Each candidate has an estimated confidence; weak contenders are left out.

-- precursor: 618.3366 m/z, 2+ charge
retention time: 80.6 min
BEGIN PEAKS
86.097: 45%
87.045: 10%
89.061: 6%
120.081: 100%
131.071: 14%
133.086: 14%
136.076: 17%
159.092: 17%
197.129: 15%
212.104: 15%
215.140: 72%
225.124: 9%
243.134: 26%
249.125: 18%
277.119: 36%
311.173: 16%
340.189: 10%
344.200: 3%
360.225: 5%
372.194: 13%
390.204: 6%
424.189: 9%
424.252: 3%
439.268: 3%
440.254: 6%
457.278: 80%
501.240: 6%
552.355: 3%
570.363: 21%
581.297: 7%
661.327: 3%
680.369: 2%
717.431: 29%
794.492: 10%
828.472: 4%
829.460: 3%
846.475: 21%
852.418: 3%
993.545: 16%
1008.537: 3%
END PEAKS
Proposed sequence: ELFEFLPNVK
Confidence in the match: very strong, 99%
Formula: C60H90N12O16
Monoisotopic mass: 1234.6598 Da
Matched intensity: 79%
Measured neutral mass: 1234.659 Da
Assigned peaks:
BEGIN PEAKS
86.097: 45% "imm. L/I"
87.045: 10% "?"
89.061: 6% "?"
120.081: 100% "imm. F"
131.071: 14% "?"
133.086: 14% "?"
136.076: 17% "?"
159.092: 17% "?"
197.129: 15% "?"
212.104: 15% "internal-PN"
215.140: 72% "a2+"
225.124: 9% "b2-H2O+"
243.134: 26% "b2+"
249.125: 18% "internal-FE-CO"
277.119: 36% "internal-FE"
311.173: 16% "internal-PNV"
340.189: 10% "?"
344.200: 3% "?"
360.225: 5% "y3+"
372.194: 13% "b3-H2O+"
390.204: 6% "b3+"
424.189: 9% "internal-FEF"
424.252: 3% "?"
439.268: 3% "y4-H2O+"
440.254: 6% "y4-NH3+"
457.278: 80% "y4+"
501.240: 6% "b4-H2O+"
552.355: 3% "?"
570.363: 21% "y5+"
581.297: 7% "?"
661.327: 3% "?"
680.369: 2% "?"
717.431: 29% "y6+"
794.492: 10% "?"
828.472: 4% "y7-H2O+"
829.460: 3% "?"
846.475: 21% "y7+"
852.418: 3% "?"
993.545: 16% "y8+"
1008.537: 3% "?"
END PEAKS

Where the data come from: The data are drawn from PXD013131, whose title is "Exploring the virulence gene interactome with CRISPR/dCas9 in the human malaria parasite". Species: Plasmodium falciparum 3D7. The sample: strain: 3D7. Digestion was done with trypsin. Fragmentation: HCD; instrument: Q Exactive HF-X.